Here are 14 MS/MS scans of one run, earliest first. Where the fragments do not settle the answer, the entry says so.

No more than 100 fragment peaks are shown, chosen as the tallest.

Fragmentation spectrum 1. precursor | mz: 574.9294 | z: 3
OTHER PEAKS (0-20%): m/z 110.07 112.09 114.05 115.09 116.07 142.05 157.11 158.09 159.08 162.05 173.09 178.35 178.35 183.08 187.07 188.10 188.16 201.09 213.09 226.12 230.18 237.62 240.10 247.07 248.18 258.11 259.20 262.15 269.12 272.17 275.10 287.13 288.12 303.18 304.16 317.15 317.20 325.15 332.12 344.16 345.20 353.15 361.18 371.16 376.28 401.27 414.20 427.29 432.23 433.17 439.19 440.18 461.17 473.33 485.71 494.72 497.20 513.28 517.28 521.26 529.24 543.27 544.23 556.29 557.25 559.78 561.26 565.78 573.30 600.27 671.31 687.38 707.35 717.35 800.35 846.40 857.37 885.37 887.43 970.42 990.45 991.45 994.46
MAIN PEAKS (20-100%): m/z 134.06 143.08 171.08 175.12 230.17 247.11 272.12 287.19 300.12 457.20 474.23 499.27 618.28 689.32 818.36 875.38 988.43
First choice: unidentified

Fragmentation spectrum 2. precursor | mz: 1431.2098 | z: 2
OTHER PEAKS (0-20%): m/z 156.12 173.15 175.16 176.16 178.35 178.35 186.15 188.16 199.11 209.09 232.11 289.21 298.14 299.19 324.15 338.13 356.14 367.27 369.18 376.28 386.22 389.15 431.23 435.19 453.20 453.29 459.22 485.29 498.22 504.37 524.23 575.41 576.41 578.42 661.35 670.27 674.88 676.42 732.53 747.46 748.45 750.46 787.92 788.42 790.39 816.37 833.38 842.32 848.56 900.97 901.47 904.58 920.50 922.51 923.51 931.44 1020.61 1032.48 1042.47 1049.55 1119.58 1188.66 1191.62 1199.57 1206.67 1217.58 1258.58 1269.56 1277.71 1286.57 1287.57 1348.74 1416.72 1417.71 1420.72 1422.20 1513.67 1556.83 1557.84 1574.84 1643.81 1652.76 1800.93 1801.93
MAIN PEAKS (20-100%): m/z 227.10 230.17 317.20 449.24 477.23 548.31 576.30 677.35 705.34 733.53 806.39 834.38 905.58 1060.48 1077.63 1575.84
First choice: (+229.16)-SC(+57.02)VEEPEPEPEAAEGDGDK(+229.16)K(+229.16) via the M+1 peak (very strong)
Formula: C112[13C]12H197N26[15N]3O45S
Intensity explained: 86%
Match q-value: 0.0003
Taxon: Homo sapiens
Labelled peaks:
y1 376.28
y2 733.53
y3 848.56
y4 905.58
y5 1020.61
y6 1077.63
y7 1206.67
y8 1277.71
y9 1348.74
y11 1574.84
y11^2 787.92
y13 1800.93
y13^2 900.97
b1 317.20
b2 477.23
b3 576.30
b4 705.34
b5 834.38
b6 931.44
b7 1060.48
b9 1286.57
y7-18 1188.66
y11-18 1556.83
b2-18 459.22
b5-18 816.37
b7-18 1042.47
a1 289.21
a2 449.24
a3 548.31
a4 677.35
a5 806.39
a7 1032.48
a9 1258.58
prec-17^2 1422.20
internal EP-28 199.11
internal EP-18 209.09
internal EP 227.10
internal PEA 298.14
internal PEP 324.15
internal EEP-18 338.13
internal EEP 356.14
internal PEAA 369.18
internal C(+57.02)VE 389.15
internal EPEP 453.20
internal PEAAE 498.22
internal PEPEA 524.23
whole tag 230.17
y11^2 iso1 788.42
y13^2 iso1 901.47
b9 iso1 1287.57
y11-18 iso1 1557.84
y11 iso1 1575.84
y13 iso1 1801.93

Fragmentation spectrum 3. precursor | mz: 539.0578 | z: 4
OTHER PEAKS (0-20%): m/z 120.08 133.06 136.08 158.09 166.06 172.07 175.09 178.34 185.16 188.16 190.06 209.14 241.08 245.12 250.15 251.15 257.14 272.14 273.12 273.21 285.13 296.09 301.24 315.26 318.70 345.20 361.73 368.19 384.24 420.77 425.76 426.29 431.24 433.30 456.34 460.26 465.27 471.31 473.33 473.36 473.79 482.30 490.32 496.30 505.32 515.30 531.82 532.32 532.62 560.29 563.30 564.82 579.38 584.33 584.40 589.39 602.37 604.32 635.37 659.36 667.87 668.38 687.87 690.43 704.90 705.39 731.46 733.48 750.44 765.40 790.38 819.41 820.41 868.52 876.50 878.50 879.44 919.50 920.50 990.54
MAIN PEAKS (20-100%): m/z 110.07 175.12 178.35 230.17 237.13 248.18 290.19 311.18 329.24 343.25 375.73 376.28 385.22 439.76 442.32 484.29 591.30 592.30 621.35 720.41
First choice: (+229.16)-VIHGNQIATNGVVHVID(-18.01)R (strong)
Formula: C92[13C]4H158N29[15N]O26
Intensity explained: 50%
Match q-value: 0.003
Taxon: Mus musculus
Labelled peaks:
y1 175.12
y2 272.14
y3 385.22
y4 484.29
y5 621.35
y5^2 311.18
y6 720.41
y8 876.50
y9 990.54
b1 329.24
b2 442.32
b3 579.38
b3^2 290.19
b4^2 318.70
b5 750.44
b5^2 375.73
b6 878.50
b6^2 439.76
b7^2 496.30
b8^2 531.82
b11^2 667.87
y1-17 158.09
y3-17 368.19
y5-17 604.32
b6-17^2 431.24
b11-17^2 659.36
a1 301.24
internal GN 172.07
internal VH-28 209.14
internal VH 237.13
internal IH 251.15
internal TNG 273.12
immonium H 110.07
whole tag 230.17
b11^2 iso1 668.38

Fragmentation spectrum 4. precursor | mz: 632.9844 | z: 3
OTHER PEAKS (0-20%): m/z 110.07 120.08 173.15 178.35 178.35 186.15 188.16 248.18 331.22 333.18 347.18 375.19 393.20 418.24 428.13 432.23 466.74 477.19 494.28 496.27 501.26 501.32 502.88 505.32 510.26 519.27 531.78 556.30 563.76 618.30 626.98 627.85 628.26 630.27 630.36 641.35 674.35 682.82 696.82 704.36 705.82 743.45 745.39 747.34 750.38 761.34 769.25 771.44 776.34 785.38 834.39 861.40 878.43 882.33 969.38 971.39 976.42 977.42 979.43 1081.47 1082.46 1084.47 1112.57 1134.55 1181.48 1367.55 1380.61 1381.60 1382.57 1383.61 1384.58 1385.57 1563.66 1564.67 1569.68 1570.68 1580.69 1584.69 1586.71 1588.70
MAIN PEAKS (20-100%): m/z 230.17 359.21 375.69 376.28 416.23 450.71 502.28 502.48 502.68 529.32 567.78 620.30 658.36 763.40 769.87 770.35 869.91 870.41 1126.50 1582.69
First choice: (+229.16)-EGLELPEDEEEK(+229.16) with a sodium ion in place of a proton (+21.982 Da); the site is not settled (strong)
Labelled peaks:
y1 376.28
y2 505.32
y4 763.40
y5^2 450.71
y7 1126.50
y7^2 563.76
y8^2 620.30
y11^2 769.87
b1 359.21
b2 416.23
b3 529.32
b4 658.36
b5 771.44
b8 1134.55
y4-18 745.39
a1 331.22
a3 501.32
a4 630.36
a5 743.45
prec-18^3 626.98
internal LPED(+21.98) 477.19
whole tag 230.17

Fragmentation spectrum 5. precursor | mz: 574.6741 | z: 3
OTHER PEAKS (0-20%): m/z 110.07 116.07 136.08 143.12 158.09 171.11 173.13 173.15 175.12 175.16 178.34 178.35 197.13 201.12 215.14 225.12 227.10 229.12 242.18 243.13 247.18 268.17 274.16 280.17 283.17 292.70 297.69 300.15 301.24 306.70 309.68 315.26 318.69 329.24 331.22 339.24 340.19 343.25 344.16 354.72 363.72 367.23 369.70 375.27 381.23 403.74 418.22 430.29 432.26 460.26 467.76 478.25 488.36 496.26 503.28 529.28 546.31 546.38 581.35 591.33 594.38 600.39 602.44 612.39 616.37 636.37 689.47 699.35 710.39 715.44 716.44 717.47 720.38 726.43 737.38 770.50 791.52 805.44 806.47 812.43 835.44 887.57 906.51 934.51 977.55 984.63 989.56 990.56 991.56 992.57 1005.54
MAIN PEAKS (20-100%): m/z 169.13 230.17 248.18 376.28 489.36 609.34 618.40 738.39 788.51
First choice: not identified

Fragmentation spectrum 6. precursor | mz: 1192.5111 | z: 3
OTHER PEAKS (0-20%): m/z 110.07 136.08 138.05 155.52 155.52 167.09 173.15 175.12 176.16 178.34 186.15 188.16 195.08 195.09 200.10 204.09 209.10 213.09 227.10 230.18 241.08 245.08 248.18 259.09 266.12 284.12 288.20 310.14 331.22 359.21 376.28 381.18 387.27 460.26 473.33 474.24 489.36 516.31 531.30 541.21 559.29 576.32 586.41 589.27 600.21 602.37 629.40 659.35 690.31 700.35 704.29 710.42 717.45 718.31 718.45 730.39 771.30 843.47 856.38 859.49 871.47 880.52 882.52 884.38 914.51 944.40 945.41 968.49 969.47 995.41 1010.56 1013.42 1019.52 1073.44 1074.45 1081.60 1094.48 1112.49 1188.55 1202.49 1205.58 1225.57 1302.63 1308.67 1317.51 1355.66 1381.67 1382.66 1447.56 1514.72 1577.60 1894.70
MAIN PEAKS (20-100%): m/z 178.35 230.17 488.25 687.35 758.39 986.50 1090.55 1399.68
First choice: (+229.16)-EDDEPEEEDEEEMGHAETYAEYMPIK(+229.16) via the M+2 peak (strong)
Formula: C146[13C]8H227N31[15N]2O60S2
Intensity explained: 23%
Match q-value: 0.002
Taxon: Homo sapiens
Labelled peaks:
y1 376.28
y2 489.36
y3 586.41
y4 717.45
y5 880.52
b1 359.21
b2 474.24
b3 589.27
b4 718.31
b6 944.40
b7 1073.44
b8 1202.49
b9 1317.51
a1 331.22
a4 690.31
immonium H 110.07
immonium Y 136.08
whole tag 230.17
y4 iso1 718.45
b6 iso1 945.41
b7 iso1 1074.45

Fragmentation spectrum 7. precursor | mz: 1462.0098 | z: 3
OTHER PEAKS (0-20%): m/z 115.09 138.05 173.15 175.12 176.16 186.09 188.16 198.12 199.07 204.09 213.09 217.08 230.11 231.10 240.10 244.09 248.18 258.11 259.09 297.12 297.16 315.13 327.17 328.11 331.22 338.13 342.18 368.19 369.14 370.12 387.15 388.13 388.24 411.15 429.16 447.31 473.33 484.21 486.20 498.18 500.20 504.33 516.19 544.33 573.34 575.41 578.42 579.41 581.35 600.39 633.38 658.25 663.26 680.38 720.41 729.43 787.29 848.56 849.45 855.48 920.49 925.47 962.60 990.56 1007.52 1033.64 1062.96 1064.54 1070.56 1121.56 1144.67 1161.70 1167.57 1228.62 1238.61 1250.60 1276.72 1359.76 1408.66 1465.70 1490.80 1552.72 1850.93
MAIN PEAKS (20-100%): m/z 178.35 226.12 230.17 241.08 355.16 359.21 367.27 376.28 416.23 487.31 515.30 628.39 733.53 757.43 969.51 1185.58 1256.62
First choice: (+229.16)-EGVIEPDTDAPQEM(+15.99)GDEN(+0.98)AEITEEMMDQANDK(+229.16)K(+229.16) (very weak); or (+229.16)-EGVIEPDTDAPQEMGDENAEITEEM(+15.99)MDQANDK(+229.16)K(+229.16) via the M+1 peak (very weak); or (+229.16)-EGVIEPDTDAPQEMGDENAEITEEMM(+15.99)DQANDK(+229.16)K(+229.16) via the M+1 peak (very weak); or (+229.16)-EGVIEPDTDAPQEM(+15.99)GDENAEITEEMMDQANDK(+229.16)K(+229.16) via the M+1 peak (very weak)
Labelled peaks, taking the likeliest candidate:
y1 376.28
y2 733.53
y2^2 367.27
y3 848.56
y4 962.60
y5 1033.64
y6 1161.70
y6^2 581.35
y7 1276.72
b1 359.21
b2 416.23
b3 515.30
b4 628.39
b5 757.43
b7 969.51
b8 1070.56
b9 1185.58
b10 1256.62
y6-17 1144.67
b9-18 1167.57
b10-18 1238.61
a1 331.22
a2 388.24
a3 487.31
a4 600.39
a5 729.43
a10 1228.62
internal AN 186.09
internal PQ-28 198.12
internal DT-18 199.07
internal PD 213.09
internal DT 217.08
internal PQ 226.12
internal QE-28 230.11
internal TE 231.10
internal QE-18 240.10
internal EE-18 241.08
internal DQ 244.09
internal QE 258.11
internal EE 259.09
internal APQ 297.16
internal DQA 315.13
internal PQE 355.16
internal PDTD 429.16
internal PDTDA 500.20
whole tag 230.17

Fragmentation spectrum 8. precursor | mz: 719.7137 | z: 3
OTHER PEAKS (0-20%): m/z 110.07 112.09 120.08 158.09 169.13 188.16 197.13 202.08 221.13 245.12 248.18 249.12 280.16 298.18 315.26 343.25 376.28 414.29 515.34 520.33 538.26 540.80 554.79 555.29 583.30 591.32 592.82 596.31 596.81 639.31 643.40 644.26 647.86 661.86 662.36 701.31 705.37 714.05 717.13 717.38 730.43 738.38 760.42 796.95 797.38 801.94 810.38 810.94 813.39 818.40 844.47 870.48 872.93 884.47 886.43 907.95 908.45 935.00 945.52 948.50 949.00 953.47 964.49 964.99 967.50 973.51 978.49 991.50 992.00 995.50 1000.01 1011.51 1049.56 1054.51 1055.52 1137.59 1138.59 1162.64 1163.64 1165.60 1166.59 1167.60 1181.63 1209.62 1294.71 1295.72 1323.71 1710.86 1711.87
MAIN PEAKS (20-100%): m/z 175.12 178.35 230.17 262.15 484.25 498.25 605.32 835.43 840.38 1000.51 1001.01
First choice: (+229.16)-LATQSNEITIPVTFESR, carrying a sodium ion in place of a proton (+21.982 Da) at an undetermined site (strong)
Taxon: Homo sapiens
Labelled peaks:
y1 175.12
y2 262.15
y4 538.26
y5 639.31
y6 738.38
y7 835.43
y8 948.50
y9 1049.56
y10 1162.64
y16^2 907.95
b1 343.25
b2 414.29
b3 515.34
b4 643.40
b5 730.43
b6 844.47
b7 995.50
b9 1209.62
y1-17 158.09
y2-17 245.12
y7-17 818.40
y14-17^2 813.39
a1 315.26
a7 967.50
a9 1181.63
prec-17^3 714.05
internal PVT-18 280.16
internal PVT 298.18
immonium R-17 112.09
immonium F 120.08
whole tag 230.17
y16^2 iso1 908.45
y10 iso1 1163.64

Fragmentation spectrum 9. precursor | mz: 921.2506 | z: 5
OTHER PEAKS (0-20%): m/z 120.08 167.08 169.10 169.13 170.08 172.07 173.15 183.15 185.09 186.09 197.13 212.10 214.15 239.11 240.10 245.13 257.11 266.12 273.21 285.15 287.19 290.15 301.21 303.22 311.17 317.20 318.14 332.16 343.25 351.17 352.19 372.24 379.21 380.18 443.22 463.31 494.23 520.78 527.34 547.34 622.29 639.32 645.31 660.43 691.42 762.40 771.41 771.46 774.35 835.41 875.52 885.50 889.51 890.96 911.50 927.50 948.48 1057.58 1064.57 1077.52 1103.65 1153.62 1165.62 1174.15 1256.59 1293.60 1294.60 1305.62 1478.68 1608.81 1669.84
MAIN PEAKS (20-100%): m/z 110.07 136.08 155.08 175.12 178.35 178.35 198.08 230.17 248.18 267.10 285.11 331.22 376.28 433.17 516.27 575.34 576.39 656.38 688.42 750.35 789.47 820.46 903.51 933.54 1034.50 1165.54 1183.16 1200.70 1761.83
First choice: (+229.16)-TPFITNPGYDTENGIQLPGTTHQQPSVGQQMIFEEHGFR via the M+1 peak (weak); or (+229.16)-TPFITNPGYDTEN(+0.98)GIQLPGTTHQQPSVGQQMIFEEHGFR (very weak); or (+229.16)-TPFITNPGYDTENGIQLPGTTHQ(+0.98)QPSVGQQMIFEEHGFR (very weak); or (+229.16)-TPFITNPGYDTENGIQLPGTTHQQ(+0.98)PSVGQQMIFEEHGFR (very weak)
Deamidation and a 13C precursor both add about 1 Da.
Taxon: Mus musculus
Labelled peaks, taking the likeliest candidate:
y1 175.12
y3 379.21
y4 516.27
y5 645.31
y6 774.35
y8 1034.50
y9 1165.54
y10 1293.60
y12 1478.68
y15 1761.83
b1 331.22
b3 575.34
b4 688.42
b5 789.47
b6 903.51
b8 1057.58
b5-18 771.46
b6-18 885.50
a1 303.22
a3 547.34
a4 660.43
a6 875.52
internal NGI 285.15
internal PGY 318.14
internal PGYD 433.17
internal PGTTH 494.23
internal PGTTHQ 622.29
immonium H 110.07
immonium F 120.08
immonium Y 136.08
whole tag 230.17
y10 iso1 1294.60

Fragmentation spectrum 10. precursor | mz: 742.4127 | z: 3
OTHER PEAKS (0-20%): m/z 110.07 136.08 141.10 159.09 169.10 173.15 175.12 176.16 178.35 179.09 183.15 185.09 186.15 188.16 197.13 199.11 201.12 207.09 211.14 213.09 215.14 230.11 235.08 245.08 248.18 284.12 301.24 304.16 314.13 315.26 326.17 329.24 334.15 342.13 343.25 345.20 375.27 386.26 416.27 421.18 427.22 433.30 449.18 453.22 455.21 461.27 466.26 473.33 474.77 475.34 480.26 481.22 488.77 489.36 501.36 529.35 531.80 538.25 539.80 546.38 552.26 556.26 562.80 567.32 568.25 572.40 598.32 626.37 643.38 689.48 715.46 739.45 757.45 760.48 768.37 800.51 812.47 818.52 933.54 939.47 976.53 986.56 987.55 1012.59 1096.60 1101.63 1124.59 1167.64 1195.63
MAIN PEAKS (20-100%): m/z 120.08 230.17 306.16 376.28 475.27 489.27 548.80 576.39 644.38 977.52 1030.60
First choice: (+229.16)-VSLDVN(-17.03)HFAPDELTVK(+229.16) (moderate)
Labelled peaks:
y1 376.28
y2 475.34
y3 576.39
y4 689.48
y5 818.52
y6 933.54
y7 1030.60
y8 1101.63
b1 329.24
b2 416.27
b3 529.35
b4 644.38
b7 977.52
b7^2 489.27
b8 1124.59
b8^2 562.80
b9 1195.63
b9^2 598.32
y5-18 800.51
y7-18 1012.59
b4-18 626.37
b7-18^2 480.26
a1 301.24
a3 501.36
a8 1096.60
a9 1167.64
internal AP-28 141.10
internal AP 169.10
internal PD-28 185.09
internal LT-18 197.13
internal SL 201.12
internal N(-17.03)H-28 207.09
internal PD 213.09
internal LT 215.14
internal N(-17.03)H 235.08
internal DE 245.08
internal APD 284.12
internal VN(-17.03)H 334.15
internal PDE 342.13
internal DVN(-17.03)H 449.18
internal HFAP 453.22
internal PDEL 455.21
internal VN(-17.03)HF 481.22
internal PDELT 556.26
immonium H 110.07
immonium F 120.08
whole tag 230.17

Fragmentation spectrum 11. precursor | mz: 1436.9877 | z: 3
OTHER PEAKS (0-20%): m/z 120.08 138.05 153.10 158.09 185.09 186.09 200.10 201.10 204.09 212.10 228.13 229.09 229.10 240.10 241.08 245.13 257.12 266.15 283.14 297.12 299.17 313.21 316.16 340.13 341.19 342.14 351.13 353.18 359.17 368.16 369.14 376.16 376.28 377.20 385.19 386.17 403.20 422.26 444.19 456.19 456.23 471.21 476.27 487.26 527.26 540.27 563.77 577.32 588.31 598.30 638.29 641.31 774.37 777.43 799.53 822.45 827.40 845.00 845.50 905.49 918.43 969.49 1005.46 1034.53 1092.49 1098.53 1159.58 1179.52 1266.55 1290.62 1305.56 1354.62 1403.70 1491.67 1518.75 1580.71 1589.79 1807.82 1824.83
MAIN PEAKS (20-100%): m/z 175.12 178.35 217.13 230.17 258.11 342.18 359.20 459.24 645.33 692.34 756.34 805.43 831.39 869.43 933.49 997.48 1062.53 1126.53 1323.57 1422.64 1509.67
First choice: (+229.16)-M(+15.99)YTDIQEPMLN(+0.98)AAQEQFGGNPFASVGSSSSSGEGTQPSR (weak); or (+229.16)-M(+15.99)YTDIQEPMLNAAQEQFGGNPFASVGSSSSSGEGTQPSR via the M+1 peak (very weak); or (+229.16)-M(+15.99)YTDIQEPMLNAAQEQFGGN(+0.98)PFASVGSSSSSGEGTQPSR (very weak)
Deamidation and a 13C precursor both add about 1 Da.
Taxon: Homo sapiens
Labelled peaks, taking the likeliest candidate:
y1 175.12
y3 359.20
y4 487.26
y5 588.31
y6 645.33
y7 774.37
y8 831.39
y9 918.43
y10 1005.46
y11 1092.49
y12 1179.52
y13 1266.55
y14 1323.57
y15 1422.64
y16 1509.67
y17 1580.71
y19 1824.83
b1 377.20
b2 540.27
b3 641.31
b4 756.34
b5 869.43
b6 997.48
b7 1126.53
b9 1354.62
y1-17 158.09
y3-18 341.19
y3-17 342.18
y14-18 1305.56
y16-18 1491.67
y19-17 1807.82
b2-64 476.27
b3-64 577.32
b4-64 692.34
b5-64 805.43
b6-64 933.49
b7-64 1062.53
b8-64 1159.58
b9-64 1290.62
b10-64 1403.70
a6 969.49
a7 1098.53
internal PS 185.09
internal AQ 200.10
internal PM-28 201.10
internal NP 212.10
internal PF-28 217.13
internal GGN 229.09
internal PM 229.10
internal QE-18 240.10
internal PF 245.13
internal QE 258.11
internal PFA 316.16
internal NPF 359.17
internal QEQ-18 368.16
internal FGGN 376.16
internal QEQ 386.17
internal PFAS 403.20
immonium F 120.08
whole tag 230.17

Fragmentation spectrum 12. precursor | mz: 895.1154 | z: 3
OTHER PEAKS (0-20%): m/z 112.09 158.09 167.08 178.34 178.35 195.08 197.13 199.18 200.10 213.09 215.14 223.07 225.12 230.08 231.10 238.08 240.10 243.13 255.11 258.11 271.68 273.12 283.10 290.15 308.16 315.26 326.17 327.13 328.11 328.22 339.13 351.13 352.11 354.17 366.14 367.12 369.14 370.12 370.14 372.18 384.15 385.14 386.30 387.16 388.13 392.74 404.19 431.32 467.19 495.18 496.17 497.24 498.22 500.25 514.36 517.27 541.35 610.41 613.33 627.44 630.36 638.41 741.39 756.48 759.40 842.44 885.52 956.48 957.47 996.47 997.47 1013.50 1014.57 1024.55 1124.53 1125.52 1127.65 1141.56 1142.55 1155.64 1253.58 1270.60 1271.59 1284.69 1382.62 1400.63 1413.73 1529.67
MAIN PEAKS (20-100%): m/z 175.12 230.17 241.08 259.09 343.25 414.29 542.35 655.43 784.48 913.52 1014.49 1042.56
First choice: (+229.16)-IAQLEEELEEEQGNT(-18.01)ELINDR (strong)
Formula: C110[13C]4H184N29[15N]O44
Intensity explained: 85%
Labelled peaks:
y1 175.12
y2 290.15
y3 404.19
y4 517.27
y5 630.36
y6 759.40
y7 842.44
y8 956.48
y9 1013.50
y10 1141.56
y11 1270.60
b1 343.25
b2 414.29
b3 542.35
b4 655.43
b5 784.48
b6 913.52
b7 1042.56
b8 1155.64
b9 1284.69
b10 1413.73
y1-17 158.09
y2-17 273.12
y3-17 387.16
y4-17 500.25
y5-17 613.33
y6-18 741.39
y9-17 996.47
y10-17 1124.53
y11-17 1253.58
y12-17 1382.62
b4-17 638.41
b7-18 1024.55
a1 315.26
a2 386.30
a3 514.36
a4 627.44
a5 756.48
a6 885.52
a7 1014.57
a8 1127.65
internal T(-18.01)E-18 195.08
internal AQ 200.10
internal T(-18.01)E 213.09
internal LE-28 215.14
internal LE-18 225.12
internal ND 230.08
internal EE-28 231.10
internal EQ-18 240.10
internal EE-18 241.08
internal LE 243.13
internal GNT(-18.01) 255.11
internal EQ 258.11
internal EE 259.09
internal T(-18.01)EL-18 308.16
internal T(-18.01)EL 326.17
internal NT(-18.01)E 327.13
internal LEE-18 354.17
internal EEE-18 370.12
internal LEE 372.18
internal GNT(-18.01)E 384.15
internal EEE 388.13
immonium R-17 112.09
whole tag 230.17

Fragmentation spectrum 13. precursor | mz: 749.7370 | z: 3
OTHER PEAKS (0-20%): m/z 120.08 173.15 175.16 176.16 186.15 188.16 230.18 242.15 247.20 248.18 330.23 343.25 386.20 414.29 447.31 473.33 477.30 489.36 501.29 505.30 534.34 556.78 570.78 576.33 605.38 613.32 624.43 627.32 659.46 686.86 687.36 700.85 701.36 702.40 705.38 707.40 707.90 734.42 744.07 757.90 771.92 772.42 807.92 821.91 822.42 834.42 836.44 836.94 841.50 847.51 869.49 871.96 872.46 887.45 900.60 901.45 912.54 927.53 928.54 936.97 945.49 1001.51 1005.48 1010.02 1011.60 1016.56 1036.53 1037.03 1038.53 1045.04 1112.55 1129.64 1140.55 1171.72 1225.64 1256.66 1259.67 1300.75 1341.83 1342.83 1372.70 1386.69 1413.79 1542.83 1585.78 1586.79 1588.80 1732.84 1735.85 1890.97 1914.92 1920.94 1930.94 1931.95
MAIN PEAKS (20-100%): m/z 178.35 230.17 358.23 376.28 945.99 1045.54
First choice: (+229.16)-QFAEENGLLFLEASAK(+229.16) with a sodium ion in place of a proton (+21.982 Da) (unlocalised) (strong)
Labelled peaks:
y1 376.28
y2 447.31
y3 534.34
y4 605.38
y6 869.49
y7 1016.56
y8 1129.64
y11 1413.79
y11^2 707.40
y12 1542.83
y12^2 771.92
y13^2 836.44
y14^2 871.96
y15^2 945.49
b1 358.23
b2 505.30
b3 576.33
b4 705.38
b5 834.42
b7 1005.48
y15-17^2 936.97
b4-18 687.36
a1 330.23
a2 477.30
prec-17^3 744.07
immonium F 120.08
whole tag 230.17
y11^2 iso1 707.90
y12^2 iso1 772.42
y13^2 iso1 836.94
y15^2 iso1 945.99

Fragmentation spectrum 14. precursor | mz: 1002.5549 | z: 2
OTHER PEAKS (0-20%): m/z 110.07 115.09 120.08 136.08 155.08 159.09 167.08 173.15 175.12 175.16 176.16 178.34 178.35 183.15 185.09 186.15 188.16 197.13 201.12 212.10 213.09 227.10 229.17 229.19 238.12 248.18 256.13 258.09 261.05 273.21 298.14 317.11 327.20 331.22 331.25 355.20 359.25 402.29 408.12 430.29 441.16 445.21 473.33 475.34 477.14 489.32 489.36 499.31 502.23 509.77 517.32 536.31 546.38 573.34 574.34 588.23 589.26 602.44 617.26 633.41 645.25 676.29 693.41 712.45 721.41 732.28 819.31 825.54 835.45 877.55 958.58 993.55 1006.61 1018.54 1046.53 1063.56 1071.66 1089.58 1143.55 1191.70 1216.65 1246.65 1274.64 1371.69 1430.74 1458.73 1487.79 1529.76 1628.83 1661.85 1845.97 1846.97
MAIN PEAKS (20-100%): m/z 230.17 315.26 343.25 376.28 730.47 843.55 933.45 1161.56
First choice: (+229.16)-LSSGFD(-18.01)DIDLPSAVK(+229.16) (weak); or (+229.16)-LSSGFDD(-18.01)IDLPSAVK(+229.16) (weak)
Localization is not certain.
Labelled peaks, taking the likeliest candidate:
y1 376.28
y2 475.34
y3 546.38
y4 633.41
y5 730.47
y6 843.55
y7 958.58
y8 1071.66
y12 1487.79
y14 1661.85
b1 343.25
b2 430.29
b3 517.32
b4 574.34
b5 721.41
b7 933.45
b8 1046.53
b9 1161.56
b10 1274.64
b11 1371.69
b12 1458.73
b13 1529.76
b14 1628.83
y1-17 359.25
y5-18 712.45
y6-18 825.54
b3-18 499.31
b9-18 1143.55
a1 315.26
a2 402.29
a3 489.32
a5 693.41
a8 1018.54
a10 1246.65
a12 1430.74
prec-18^2 993.55
internal PS-18 167.08
internal PS 185.09
internal PSA-18 238.12
internal PSA 256.13
internal PSAV 355.20
internal D(-18.01)DID 441.16
immonium F 120.08
whole tag 230.17

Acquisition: Organisms in this study: Homo sapiens and Mus musculus. Recorded for this sample: material: patient-derived xenograft tumor; clinical group: ER-positive breast cancer; fraction: 04. The protein sample was treated with trypsin for digestion. Mass spectrometer: LTQ Orbitrap. Fragmentation method: HCD.